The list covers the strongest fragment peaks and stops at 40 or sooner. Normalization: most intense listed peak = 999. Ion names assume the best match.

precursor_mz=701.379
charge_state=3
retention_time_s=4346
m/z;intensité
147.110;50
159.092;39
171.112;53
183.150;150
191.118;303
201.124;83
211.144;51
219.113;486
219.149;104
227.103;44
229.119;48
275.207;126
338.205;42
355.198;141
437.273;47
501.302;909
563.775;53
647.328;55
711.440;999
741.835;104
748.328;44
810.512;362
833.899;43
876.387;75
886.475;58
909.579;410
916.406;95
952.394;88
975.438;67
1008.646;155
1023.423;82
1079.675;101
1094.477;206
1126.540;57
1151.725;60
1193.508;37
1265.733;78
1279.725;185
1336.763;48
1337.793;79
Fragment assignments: y6 (711.440) | y4 (501.302) | b2 (219.113) | y8 (909.579) | y7 (810.512) | a2 (191.118) | b11 (1094.477) | y9 (1008.646) | internal PI-CO (183.150) | internal PEK (355.198) | y2 (275.207) | y10 (1079.675) | b9 (952.394) | internal VE-CO (201.124) | b10 (1023.423) | y12 (1265.733) | internal AV (171.112) | internal PI (211.144) | y1 (147.110) | y13 (1336.763) | internal VE (229.119) | b7-H2O (748.328) | internal PE (227.103)
Best hit: FAVEN[+0.9840]GFADAAVVVPIPEKK - good, 90%
PTMs: deamidation on N5
Theoretical neutral mass: 2101.1096 Da
Intensity explained: 81%
Taxon: Sordaria macrospora
Residues the ladder does not order: F1-A2, V3-F7, P15-I16, P17-E18

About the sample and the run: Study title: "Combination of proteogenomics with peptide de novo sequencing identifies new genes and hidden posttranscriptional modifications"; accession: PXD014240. Sample from Sordaria macrospora. The digesting enzyme was trypsin.